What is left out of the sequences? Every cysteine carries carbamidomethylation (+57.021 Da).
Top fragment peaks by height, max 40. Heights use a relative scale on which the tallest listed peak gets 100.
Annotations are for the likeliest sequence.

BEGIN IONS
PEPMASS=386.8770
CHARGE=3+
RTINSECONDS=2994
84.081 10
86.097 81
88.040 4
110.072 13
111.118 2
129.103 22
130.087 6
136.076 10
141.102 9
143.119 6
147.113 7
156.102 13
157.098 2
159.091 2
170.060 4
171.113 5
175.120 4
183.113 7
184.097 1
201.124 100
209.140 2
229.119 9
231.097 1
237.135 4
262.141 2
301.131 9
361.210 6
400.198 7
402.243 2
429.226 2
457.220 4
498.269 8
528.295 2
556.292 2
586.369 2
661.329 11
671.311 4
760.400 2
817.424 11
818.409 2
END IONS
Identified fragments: 147.113 [y1] | 262.141 [y2] | 361.210 [y3] | 498.269 [y4] | 661.329 [y5] | 760.400 [y6] | 817.424 [y7] | 229.119 [b2] | 129.103 [y1-H2O] | 130.087 [y1-NH3] | 88.040 [a1] | 201.124 [a2] | 143.119 [int(LG-CO)] | 157.098 [int(GV)] | 171.113 [int(LG)] | 209.140 [int(HV-CO)] | 237.135 [int(HV)] | 301.131 [int(YH)] | 400.198 [int(VYH)] | 457.220 [int(GVYH)] | 84.081 [imm K-NH3] | 86.097 [imm L/I] | 110.072 [imm H] | 136.076 [imm Y]
Matches:
1. DILGVYHVDK (99%)
PTMs: none | Elemental formula: C53H83N13O16 | Calculated mass: 1157.6081 Da | Precursor mass error: +0.9 ppm | Backbone bonds with an ion: 8 of 9 | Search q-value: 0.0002 | Precursor neutral mass: 1157.609 Da

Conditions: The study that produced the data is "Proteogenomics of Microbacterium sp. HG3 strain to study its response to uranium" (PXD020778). The biological material was derived from Microbacterium sp. The sample: strain: HG3. The digest was prepared with trypsin. The instrument used was Q Exactive HF.